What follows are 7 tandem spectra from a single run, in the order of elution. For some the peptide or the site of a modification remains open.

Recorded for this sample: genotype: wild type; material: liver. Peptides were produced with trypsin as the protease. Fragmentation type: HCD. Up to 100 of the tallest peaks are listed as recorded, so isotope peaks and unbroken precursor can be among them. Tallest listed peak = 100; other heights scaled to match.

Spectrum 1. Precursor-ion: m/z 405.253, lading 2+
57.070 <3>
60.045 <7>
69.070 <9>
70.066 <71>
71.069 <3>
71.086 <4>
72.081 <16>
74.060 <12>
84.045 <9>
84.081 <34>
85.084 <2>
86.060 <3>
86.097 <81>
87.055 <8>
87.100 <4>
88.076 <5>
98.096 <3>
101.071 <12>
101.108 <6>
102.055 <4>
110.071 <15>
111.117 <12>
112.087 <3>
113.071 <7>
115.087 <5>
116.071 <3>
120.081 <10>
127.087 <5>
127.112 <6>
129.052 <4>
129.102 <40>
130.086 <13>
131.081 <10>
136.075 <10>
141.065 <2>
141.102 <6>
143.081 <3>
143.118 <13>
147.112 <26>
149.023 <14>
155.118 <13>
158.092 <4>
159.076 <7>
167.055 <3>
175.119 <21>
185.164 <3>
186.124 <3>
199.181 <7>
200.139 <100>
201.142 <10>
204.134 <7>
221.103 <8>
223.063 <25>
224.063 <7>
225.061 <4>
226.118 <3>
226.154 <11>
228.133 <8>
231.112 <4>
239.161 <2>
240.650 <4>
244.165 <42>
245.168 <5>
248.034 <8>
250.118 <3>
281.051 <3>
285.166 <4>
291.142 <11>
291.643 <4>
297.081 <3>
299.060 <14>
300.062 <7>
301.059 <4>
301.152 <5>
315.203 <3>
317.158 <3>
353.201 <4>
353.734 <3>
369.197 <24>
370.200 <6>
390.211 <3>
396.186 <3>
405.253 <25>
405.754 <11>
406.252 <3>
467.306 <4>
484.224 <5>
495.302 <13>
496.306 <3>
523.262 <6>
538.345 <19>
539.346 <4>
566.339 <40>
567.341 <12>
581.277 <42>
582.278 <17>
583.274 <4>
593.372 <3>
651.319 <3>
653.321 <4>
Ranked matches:
* [Carbamidomethyl]-RAPLAPK - very low, 30%
* something else - moderate, 70%
Explained peaks:
147.11	y(1)+
244.17	y(2)+
315.20	y(3)+
285.17	b(2)+
495.30	b(4)+
566.34	b(5)+
129.10	y(1)-H2O+
130.09	y(1)-NH3+
226.15	y(2)-H2O+
467.31	a(4)+
538.35	a(5)+
405.25	precursor++
70.07	Imm-P
84.08	Imm-K-NH3
86.10	Imm-L/I
101.11	Imm-K
112.09	Imm-R-NH3
71.07	Imm-P iso1
85.08	Imm-K-NH3 iso1
87.10	Imm-L/I iso1
245.17	y(2)+ iso1
405.75	precursor++ iso1
406.25	precursor++ iso2
496.31	b(4)+ iso1
539.35	a(5)+ iso1
567.34	b(5)+ iso1

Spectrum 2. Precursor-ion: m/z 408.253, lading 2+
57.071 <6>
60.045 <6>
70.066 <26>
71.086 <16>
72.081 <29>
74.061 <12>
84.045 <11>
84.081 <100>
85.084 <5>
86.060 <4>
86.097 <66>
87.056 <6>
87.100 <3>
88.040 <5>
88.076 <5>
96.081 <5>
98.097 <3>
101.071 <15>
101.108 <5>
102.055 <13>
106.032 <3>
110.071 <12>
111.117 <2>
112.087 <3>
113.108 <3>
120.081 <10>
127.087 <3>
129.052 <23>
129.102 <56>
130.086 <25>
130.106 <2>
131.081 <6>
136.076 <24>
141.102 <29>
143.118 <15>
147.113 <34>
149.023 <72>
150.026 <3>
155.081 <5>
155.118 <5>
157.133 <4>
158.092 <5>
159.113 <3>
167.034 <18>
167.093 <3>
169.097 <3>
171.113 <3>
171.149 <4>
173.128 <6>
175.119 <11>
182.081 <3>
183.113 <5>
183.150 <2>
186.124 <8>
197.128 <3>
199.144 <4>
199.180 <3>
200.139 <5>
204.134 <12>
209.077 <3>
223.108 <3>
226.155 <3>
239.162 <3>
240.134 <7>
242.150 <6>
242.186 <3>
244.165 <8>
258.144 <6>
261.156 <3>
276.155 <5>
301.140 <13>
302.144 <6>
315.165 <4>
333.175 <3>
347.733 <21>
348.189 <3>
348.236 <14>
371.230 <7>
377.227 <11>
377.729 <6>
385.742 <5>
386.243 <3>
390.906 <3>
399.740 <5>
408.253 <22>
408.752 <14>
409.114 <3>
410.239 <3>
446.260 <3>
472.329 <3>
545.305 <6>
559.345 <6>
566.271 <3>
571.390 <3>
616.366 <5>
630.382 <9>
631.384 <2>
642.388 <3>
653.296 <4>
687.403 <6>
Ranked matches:
* [Carbamidomethyl]-KAGLLEK - moderate, 75%
* something else - very low, 25%
Explained peaks:
147.11	y(1)+
276.16	y(2)+
559.35	y(5)+
630.38	y(6)+
186.12	b(1)+
129.10	y(1)-H2O+
130.09	y(1)-NH3+
258.14	y(2)-H2O+
371.23	y(3)-H2O+
240.13	b(2)-NH3+
410.24	b(4)-NH3+
399.74	precursor-NH3++
408.25	precursor++
84.05	Imm-E-H2O
84.08	Imm-K-NH3
86.10	Imm-L/I
101.11	Imm-K
102.06	Imm-E
85.08	Imm-K-NH3 iso1
87.10	Imm-L/I iso1
130.11	y(1)-H2O+ iso1
408.75	precursor++ iso1
631.38	y(6)+ iso1

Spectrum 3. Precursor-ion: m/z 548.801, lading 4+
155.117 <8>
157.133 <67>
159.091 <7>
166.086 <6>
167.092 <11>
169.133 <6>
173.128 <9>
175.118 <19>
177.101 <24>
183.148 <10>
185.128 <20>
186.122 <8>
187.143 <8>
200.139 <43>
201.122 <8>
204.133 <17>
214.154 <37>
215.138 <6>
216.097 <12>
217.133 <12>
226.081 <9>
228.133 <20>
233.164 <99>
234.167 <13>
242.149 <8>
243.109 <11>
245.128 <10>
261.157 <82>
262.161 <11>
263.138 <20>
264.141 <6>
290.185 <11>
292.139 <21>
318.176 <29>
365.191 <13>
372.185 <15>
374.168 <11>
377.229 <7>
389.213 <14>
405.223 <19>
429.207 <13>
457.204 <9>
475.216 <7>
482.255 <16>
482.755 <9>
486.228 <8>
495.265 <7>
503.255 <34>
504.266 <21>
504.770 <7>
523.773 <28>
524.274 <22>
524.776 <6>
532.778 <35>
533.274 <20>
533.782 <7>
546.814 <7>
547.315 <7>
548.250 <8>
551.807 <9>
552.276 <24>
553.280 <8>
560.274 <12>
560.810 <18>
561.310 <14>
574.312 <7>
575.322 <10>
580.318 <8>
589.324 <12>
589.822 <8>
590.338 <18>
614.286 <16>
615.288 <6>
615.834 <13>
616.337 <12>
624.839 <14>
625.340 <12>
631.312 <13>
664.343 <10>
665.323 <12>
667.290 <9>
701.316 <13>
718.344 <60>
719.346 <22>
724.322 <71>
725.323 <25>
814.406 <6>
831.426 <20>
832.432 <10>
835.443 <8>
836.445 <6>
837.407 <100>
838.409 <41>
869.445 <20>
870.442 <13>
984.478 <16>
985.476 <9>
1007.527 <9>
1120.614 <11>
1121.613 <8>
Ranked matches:
* [Carbamidomethyl]-ALPGHLKPFETLLSQNQGGK - low, 55%
* ALPGH[Carbamidomethyl]LKPFETLLSQNQGGK - very low, 15%
* something else - very low, 30%
Explained peaks for the first candidate:
204.13	y(2)+
261.16	y(3)+
389.21	y(4)+
503.26	y(5)+
631.31	y(6)+
718.34	y(7)+
831.43	y(8)+
242.15	b(2)+
574.31	b(10)++
624.84	b(11)++
186.12	y(2)-H2O+
372.19	y(4)-NH3+
486.23	y(5)-NH3+
614.29	y(6)-NH3+
701.32	y(7)-NH3+
814.41	y(8)-NH3+
615.83	b(11)-H2O++
214.15	a(2)+
243.11	internal QGG
292.14	internal PGH
374.17	internal PFE
405.22	internal LPGH
475.22	internal PFET
262.16	y(3)+ iso1
615.29	y(6)-NH3+ iso1
616.34	b(11)-H2O++ iso1
625.34	b(11)++ iso1
719.35	y(7)+ iso1
832.43	y(8)+ iso1

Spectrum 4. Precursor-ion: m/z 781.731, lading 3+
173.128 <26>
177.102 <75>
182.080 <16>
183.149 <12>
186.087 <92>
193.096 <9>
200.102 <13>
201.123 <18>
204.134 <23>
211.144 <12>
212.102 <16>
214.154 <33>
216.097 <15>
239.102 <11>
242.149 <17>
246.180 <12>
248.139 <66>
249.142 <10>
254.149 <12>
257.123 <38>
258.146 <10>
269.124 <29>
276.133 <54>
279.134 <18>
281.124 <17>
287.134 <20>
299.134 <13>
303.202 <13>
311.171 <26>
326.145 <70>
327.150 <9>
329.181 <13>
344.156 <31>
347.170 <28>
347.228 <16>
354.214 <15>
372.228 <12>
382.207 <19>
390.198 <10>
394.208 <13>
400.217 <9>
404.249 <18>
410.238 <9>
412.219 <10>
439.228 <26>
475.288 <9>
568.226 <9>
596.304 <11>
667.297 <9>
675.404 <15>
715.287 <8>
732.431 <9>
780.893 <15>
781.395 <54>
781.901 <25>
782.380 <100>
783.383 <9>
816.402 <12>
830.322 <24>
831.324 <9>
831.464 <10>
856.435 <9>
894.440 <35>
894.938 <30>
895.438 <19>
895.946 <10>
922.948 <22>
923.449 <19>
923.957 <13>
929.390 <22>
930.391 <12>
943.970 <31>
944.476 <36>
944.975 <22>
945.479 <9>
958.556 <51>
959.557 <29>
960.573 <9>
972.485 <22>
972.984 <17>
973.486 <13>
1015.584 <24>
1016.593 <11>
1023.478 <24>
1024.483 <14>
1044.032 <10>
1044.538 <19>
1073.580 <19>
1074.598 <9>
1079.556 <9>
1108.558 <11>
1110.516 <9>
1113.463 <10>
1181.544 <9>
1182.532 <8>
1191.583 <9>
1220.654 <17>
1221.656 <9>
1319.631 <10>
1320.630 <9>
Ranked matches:
* [Carbamidomethyl]-AGASIVGVNC[Carbamidomethyl]HFDPSVSLQTVK - moderate, 75%
* something else - very low, 25%
Explained peaks:
246.18	y(2)+
347.23	y(3)+
475.29	y(4)+
675.40	y(6)+
958.56	y(9)+
1073.58	y(10)+
1220.65	y(11)+
816.40	y(14)++
894.44	y(16)++
943.97	y(17)++
1044.03	y(19)++
1079.56	y(20)++
186.09	b(2)+
257.12	b(3)+
344.16	b(4)+
326.15	b(4)-H2O+
439.23	b(5)-H2O+
216.10	internal GAS
311.17	internal SLQ-H2O
329.18	internal SLQ
327.15	b(4)-H2O+ iso1
894.94	y(16)++ iso1
895.44	y(16)++ iso2
895.95	y(16)++ iso3
944.48	y(17)++ iso1
944.98	y(17)++ iso2
945.48	y(17)++ iso3
959.56	y(9)+ iso1
1044.54	y(19)++ iso1
1221.66	y(11)+ iso1

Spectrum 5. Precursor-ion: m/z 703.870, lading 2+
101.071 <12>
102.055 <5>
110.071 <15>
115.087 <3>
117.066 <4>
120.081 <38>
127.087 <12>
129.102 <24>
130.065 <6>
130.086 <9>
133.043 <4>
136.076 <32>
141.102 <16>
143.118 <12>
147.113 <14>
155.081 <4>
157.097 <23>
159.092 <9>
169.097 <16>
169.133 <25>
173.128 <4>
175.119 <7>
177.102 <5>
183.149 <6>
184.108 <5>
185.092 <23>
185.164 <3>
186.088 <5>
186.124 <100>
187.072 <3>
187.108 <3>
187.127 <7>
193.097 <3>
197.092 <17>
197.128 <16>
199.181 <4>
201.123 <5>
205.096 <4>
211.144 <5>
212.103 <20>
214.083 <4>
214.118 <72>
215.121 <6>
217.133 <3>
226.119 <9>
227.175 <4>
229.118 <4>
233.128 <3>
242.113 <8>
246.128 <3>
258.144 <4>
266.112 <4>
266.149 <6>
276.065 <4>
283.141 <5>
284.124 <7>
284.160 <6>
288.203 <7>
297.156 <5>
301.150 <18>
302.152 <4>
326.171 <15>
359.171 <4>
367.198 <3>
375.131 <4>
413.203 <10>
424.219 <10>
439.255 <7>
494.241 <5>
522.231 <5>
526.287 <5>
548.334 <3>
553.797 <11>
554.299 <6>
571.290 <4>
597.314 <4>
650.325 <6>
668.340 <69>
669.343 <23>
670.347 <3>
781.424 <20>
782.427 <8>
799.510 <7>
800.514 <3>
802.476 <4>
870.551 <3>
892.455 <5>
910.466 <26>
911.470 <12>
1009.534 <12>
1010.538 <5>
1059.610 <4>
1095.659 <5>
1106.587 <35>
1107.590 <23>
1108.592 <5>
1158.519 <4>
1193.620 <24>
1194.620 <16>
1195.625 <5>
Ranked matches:
* NVSPVELPFGGYK - very high, 99%
Mods: none
Explained intensity: 77%
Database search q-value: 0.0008
Termini: one end was not made by the enzyme
Residues the ladder does not order: N1-V2, G11-Y12
Explained peaks:
147.11	y(1)+
367.20	y(3)+
424.22	y(4)+
571.29	y(5)+
668.34	y(6)+
781.42	y(7)+
910.47	y(8)+
1009.53	y(9)+
1106.59	y(10)+
553.80	y(10)++
1193.62	y(11)+
597.31	y(11)++
214.12	b(2)+
301.15	b(3)+
129.10	y(1)-H2O+
130.09	y(1)-NH3+
892.46	y(8)-H2O+
197.09	b(2)-NH3+
283.14	b(3)-H2O+
284.12	b(3)-NH3+
186.12	a(2)+
157.10	internal SP-CO
169.10	internal VS-H2O
169.13	internal PV-CO
177.10	internal FG-CO
183.15	internal LP-CO
185.09	internal SP
187.11	internal VS
197.13	internal PV
201.12	internal VE-CO
205.10	internal FG
211.14	internal LP
229.12	internal VE
266.15	internal VSP-H2O
284.16	internal VSP
302.15	internal PFG
326.17	internal PVE
359.17	internal PFGG
413.20	internal SPVE
439.26	internal PVEL
522.23	internal PFGGY
102.06	Imm-E
120.08	Imm-F
136.08	Imm-Y
187.13	a(2)+ iso1
215.12	b(2)+ iso1
554.30	y(10)++ iso1
669.34	y(6)+ iso1
670.35	y(6)+ iso2
782.43	y(7)+ iso1
911.47	y(8)+ iso1
1010.54	y(9)+ iso1
1107.59	y(10)+ iso1
1108.59	y(10)+ iso2
1194.62	y(11)+ iso1
1195.63	y(11)+ iso2

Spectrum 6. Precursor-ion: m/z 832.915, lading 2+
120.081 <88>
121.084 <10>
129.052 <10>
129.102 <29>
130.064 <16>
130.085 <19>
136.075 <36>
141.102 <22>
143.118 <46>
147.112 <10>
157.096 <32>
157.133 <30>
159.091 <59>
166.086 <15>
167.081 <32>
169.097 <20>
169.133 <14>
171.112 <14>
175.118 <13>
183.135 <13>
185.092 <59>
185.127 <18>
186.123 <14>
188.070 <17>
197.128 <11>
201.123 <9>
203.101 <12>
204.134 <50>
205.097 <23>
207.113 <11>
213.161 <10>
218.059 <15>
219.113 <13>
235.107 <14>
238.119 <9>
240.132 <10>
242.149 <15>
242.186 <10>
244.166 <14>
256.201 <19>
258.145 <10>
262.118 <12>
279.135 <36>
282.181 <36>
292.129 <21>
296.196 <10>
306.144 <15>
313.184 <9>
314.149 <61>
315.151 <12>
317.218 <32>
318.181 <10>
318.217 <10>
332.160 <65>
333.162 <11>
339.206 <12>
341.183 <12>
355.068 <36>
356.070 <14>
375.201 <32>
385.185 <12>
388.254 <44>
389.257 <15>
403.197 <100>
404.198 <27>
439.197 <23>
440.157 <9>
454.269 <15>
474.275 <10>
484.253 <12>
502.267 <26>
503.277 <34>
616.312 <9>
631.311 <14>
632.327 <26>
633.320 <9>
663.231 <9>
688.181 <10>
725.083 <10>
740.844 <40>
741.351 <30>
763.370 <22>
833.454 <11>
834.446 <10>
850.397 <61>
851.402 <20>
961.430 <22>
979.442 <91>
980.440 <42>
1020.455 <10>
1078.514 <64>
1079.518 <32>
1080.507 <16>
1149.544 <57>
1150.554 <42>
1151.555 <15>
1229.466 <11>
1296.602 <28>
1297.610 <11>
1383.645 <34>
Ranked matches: unknown

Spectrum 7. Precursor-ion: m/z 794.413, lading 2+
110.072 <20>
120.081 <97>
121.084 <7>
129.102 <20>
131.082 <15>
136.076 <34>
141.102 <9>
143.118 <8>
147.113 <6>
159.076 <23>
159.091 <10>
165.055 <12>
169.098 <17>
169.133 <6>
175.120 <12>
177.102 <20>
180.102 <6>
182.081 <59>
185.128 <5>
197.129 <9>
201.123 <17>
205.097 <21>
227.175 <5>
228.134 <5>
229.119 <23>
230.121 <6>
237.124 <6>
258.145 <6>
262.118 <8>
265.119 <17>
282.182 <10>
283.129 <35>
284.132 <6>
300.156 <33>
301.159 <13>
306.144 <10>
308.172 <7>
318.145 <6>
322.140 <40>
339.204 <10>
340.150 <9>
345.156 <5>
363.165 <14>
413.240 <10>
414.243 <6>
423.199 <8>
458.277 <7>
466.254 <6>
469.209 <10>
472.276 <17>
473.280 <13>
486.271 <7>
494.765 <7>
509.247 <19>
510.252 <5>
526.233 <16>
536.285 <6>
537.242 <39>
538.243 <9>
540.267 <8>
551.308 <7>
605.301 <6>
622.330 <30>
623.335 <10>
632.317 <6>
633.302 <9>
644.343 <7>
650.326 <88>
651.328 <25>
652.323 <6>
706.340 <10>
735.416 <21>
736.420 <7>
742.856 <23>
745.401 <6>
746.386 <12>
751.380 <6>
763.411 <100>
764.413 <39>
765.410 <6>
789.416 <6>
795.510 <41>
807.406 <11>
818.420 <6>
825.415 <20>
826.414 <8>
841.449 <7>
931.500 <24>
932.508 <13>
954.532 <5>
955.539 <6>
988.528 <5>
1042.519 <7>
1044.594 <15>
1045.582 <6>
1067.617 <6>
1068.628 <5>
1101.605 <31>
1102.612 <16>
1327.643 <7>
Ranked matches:
* LNDGHLIPALGFGTY - very high, 99%
Mods: none
Explained intensity: 72%
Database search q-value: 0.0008
Termini: one end was not made by the enzyme
Residues the ladder does not order: L1-N2, D3-H5, P8-A9
Explained peaks:
182.08	y(1)+
283.13	y(2)+
340.15	y(3)+
825.42	y(8)+
228.13	b(2)+
537.24	b(5)+
650.33	b(6)+
763.41	b(7)+
931.50	b(9)+
466.25	b(9)++
1044.59	b(10)+
1101.61	b(11)+
551.31	b(11)++
265.12	y(2)-H2O+
322.14	y(3)-H2O+
469.21	y(4)-H2O+
526.23	y(5)-H2O+
807.41	y(8)-H2O+
632.32	b(6)-H2O+
633.30	b(6)-NH3+
745.40	b(7)-H2O+
746.39	b(7)-NH3+
644.34	b(13)-H2O++
509.25	a(5)+
622.33	a(6)+
735.42	a(7)+
131.08	internal GT-CO
141.10	internal PA-CO
159.08	internal GT
169.10	internal PA
177.10	internal GF-CO
185.13	internal AL
205.10	internal GF
227.18	internal LI
262.12	internal GFG
282.18	internal IPA
306.14	internal FGT
308.17	internal GHL
339.20	internal PALG
363.17	internal GFGT
423.20	internal DGHL
486.27	internal PALGF
110.07	Imm-H
120.08	Imm-F
136.08	Imm-Y
121.08	Imm-F iso1
284.13	y(2)+ iso1
510.25	a(5)+ iso1
538.24	b(5)+ iso1
623.34	a(6)+ iso1
651.33	b(6)+ iso1
736.42	a(7)+ iso1
764.41	b(7)+ iso1
765.41	b(7)+ iso2
826.41	y(8)+ iso1
932.51	b(9)+ iso1
1102.61	b(11)+ iso1